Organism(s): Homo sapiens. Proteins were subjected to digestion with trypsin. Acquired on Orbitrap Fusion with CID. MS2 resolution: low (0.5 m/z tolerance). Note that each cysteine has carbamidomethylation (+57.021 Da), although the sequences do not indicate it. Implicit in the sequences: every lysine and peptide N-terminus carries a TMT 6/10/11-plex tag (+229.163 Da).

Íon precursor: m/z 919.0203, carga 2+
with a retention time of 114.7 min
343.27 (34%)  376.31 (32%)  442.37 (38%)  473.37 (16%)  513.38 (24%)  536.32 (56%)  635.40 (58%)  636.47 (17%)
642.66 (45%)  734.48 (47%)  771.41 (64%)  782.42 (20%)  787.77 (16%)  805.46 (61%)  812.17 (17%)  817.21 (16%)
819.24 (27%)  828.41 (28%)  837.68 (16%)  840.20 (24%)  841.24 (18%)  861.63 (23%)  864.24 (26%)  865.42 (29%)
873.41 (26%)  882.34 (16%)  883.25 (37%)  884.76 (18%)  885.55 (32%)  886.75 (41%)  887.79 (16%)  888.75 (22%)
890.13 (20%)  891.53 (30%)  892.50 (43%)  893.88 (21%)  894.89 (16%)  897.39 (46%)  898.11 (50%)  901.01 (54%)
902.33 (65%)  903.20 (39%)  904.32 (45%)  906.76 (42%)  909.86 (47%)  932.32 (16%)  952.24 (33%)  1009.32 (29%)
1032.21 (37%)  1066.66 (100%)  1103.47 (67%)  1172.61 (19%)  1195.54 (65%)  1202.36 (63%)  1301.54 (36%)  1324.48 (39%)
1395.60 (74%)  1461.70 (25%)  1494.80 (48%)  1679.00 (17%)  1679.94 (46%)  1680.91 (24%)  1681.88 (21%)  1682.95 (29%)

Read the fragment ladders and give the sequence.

From precursor m/z 919.0203 and charge 2+, the neutral mass comes to 1836.026 Da.

Beginning at water plus a proton (19.018), read the y ions from the C-terminus:
y1 376.31: +357.29 = K(+229.16)
y2 536.32: +160.01 = C(+57.02)
y3 635.40: +99.08 = V
y4 734.48: +99.08 = V
y5 805.46: +70.98 = A
y7 1009.32: +203.86 = a gap consistent with F + G, or G + M(+15.99)
y8 1066.66: +57.34 = G
y9 1195.54: +128.88 = E
y10 1324.48: +128.94 = E
y11 1395.60: +71.12 = A
y12 1494.80: +99.20 = V
Whole peptide (MH+) minus the last y ion: 342.23 = L/I with the terminal +229.16

The b series is read from the N-terminus and starts from a proton (1.007):
b1 343.27: +342.26 = L/I with the terminal +229.16
b2 442.37: +99.10 = V
b3 513.38: +71.01 = A
b5 771.41: +258.03 = a mass that would fit E + E
b6 828.41: +57.00 = G
b7 885.55: +57.14 = G
b9 1103.47: +217.92 = a gap consistent with A + F, or A + M(+15.99), or M + S
b11 1301.54: +198.07 = a gap consistent with P + T, or V + V
b12 1461.70: +160.16 = C(+57.02)
Last b ion to MH+ minus water: 357.32 = K(+229.16)

From b 885.55, y 805.46 and the neutral mass: 147.03 = F

With a calculated mass of 1836.022 Da, LVAEEGGFAVVCK is the matched peptide. The steps do not tell L from I, so the letters chosen there are not shown by the ladders.

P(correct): 0.99
Identified fragments:
b1: 343.27
y1: 376.31
b2: 442.37
b3: 513.38
y2: 536.32
y3: 635.40
y3+i: 636.47
y4: 734.48
b5: 771.41
y5: 805.46
b6: 828.41
b7: 885.55
precursor-H2O²⁺: 909.86
y7: 1009.32
y8: 1066.66
b9: 1103.47
y9: 1195.54
b11: 1301.54
y10: 1324.48
y11: 1395.60
b12: 1461.70
y12: 1494.80